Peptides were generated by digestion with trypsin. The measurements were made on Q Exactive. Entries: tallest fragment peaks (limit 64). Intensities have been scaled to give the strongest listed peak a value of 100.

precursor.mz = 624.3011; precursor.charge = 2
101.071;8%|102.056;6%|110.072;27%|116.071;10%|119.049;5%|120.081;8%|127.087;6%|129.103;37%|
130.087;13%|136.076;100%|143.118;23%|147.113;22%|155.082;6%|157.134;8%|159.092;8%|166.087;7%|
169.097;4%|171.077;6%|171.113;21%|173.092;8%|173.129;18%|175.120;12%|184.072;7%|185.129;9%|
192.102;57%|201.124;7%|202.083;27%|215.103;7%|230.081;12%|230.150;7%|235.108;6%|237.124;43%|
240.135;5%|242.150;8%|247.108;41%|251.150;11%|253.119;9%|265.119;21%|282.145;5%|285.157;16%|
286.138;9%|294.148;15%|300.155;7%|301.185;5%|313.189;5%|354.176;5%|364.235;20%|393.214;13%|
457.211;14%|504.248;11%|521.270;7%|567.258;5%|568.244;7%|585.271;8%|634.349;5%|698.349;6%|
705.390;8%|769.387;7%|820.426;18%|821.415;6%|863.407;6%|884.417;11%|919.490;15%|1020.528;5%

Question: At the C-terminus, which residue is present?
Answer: K (lysine).

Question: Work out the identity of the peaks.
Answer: Q immonium 101.071 | y(1)-H2O 129.103 | y(1)-NH3 130.087 | Y immonium 136.076 | y(1) 147.113 | y(2)-CH4SO 230.150 | a(2) 237.124 | b(2)-H2O 247.108 | b(2) 265.119 | internal-VDA 286.138 | y(2) 294.148 | internal-DAI 300.155 | internal-AIQ 313.189 | y(3)-CH4SO 393.214 | y(3) 457.211 | y(4)-CH4SO 521.270 | y(4)-H2O 567.258 | y(4)-NH3 568.244 | y(4) 585.271 | y(5) 698.349 | y(6)-CH4SO 705.390 | y(6) 769.387 | y(7) 884.417 | y(8)-CH4SO 919.490 | y(9)-CH4SO 1020.528

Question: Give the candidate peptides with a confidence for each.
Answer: YTVDAIQYM(+15.99)K
Confidence: almost certain
Next best: none

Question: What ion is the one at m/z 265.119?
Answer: The ion observed at m/z 265.119 is b(2). It represents the first 2 residues (YT), charge 1+.

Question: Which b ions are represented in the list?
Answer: b2.

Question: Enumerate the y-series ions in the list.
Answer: y1, y2, y3, y4, y5, y6 and y7.